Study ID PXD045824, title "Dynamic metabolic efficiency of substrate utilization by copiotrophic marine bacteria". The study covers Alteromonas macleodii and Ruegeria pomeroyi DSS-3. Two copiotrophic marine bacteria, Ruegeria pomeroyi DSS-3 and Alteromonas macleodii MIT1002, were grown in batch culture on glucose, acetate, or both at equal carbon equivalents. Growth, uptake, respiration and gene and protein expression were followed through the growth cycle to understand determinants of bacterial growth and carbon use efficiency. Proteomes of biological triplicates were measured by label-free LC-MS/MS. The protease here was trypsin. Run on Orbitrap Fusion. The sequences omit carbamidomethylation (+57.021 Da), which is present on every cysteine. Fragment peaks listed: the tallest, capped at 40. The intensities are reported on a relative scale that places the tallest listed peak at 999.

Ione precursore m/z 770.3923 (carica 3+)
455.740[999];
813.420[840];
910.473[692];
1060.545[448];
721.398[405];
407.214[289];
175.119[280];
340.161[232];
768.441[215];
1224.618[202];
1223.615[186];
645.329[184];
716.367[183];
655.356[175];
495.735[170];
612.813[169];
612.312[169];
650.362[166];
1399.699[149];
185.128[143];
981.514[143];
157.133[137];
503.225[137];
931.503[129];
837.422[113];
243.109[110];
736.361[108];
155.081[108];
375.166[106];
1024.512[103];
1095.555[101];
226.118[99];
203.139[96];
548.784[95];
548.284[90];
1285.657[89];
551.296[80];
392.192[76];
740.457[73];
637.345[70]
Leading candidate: LGFVTHIYEPGANPPAGQVADR
Reliability: 99%
Modified residues: none; Calculated monoisotopic mass: 2308.1600 Da; Mass error: -2.1 ppm; Backbone bonds with an ion: 11 of 21; Protein: N5-carboxyaminoimidazole ribonucleotide synthase (purK, Q5LV10); Location: 30-51; Species: Ruegeria pomeroyi; Measured neutral mass: 2308.155 Da
Peaks accounted for: 155.081 = int PG | 175.119 = y1 | 226.118 = int PGA | 243.109 = int GAN | 340.161 = int PGAN | 407.214 = y8++ | 455.740 = y9++ | 548.284 = y11++ | 548.784 = y11++ 13C | 637.345 = b6-H2O | 645.329 = y6 | 655.356 = b6 | 716.367 = y7 | 768.441 = b7 | 813.420 = y8 | 910.473 = y9 | 931.503 = b8 | 1024.512 = y10 | 1060.545 = b9 | 1095.555 = y11 | 1285.657 = b12 | 1399.699 = b13